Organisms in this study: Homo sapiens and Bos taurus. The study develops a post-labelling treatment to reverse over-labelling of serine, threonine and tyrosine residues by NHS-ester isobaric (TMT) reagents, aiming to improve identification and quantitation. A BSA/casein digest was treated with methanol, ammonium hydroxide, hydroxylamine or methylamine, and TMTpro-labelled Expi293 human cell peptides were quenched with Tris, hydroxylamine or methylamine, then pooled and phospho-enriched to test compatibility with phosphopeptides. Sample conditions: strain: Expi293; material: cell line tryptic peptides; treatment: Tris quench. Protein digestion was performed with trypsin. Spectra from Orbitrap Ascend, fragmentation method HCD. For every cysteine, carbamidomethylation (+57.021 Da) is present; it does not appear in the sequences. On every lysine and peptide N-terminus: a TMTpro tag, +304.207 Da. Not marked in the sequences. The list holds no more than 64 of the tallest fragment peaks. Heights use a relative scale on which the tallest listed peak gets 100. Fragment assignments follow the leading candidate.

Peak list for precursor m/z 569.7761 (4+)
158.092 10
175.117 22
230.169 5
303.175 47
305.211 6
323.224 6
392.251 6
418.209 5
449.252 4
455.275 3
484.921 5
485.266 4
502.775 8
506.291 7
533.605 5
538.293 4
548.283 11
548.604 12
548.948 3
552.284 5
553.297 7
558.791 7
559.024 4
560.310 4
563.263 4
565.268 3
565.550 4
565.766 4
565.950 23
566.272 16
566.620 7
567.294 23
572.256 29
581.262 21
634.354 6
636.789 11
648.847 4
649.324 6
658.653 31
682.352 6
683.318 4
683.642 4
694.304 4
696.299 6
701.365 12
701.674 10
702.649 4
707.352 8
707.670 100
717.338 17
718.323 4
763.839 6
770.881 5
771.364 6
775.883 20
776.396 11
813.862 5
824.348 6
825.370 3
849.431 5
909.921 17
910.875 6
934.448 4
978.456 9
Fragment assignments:
ion	m/z
y1	175.12
y3	303.18
y4	418.21
y5	581.26
y6	696.30
y7	824.35
y9²⁺	572.26
y10²⁺	636.79
y11²⁺	694.30
b1	392.25
b3	506.29
b4	634.35
b7²⁺	502.78
b8²⁺	567.29
b10³⁺	484.92
b12³⁺	565.95
b14³⁺	658.65
y1-NH3	158.09
y5-H2O	563.26
y12-NH3²⁺	763.84
b8-NH3²⁺	558.79
b14-H2O²⁺	978.46
prec-H2O⁴⁺	565.27
tag ion	305.21
Ranked matches:
- SGGQVRDEYRQDYDAGR [99%]
Mods: only the fixed ones; Precursor error: -6.6 ppm; Measured neutral mass: 2275.075 Da; Residues the ladder does not order: V5-R6, Y9-R10, A15-G16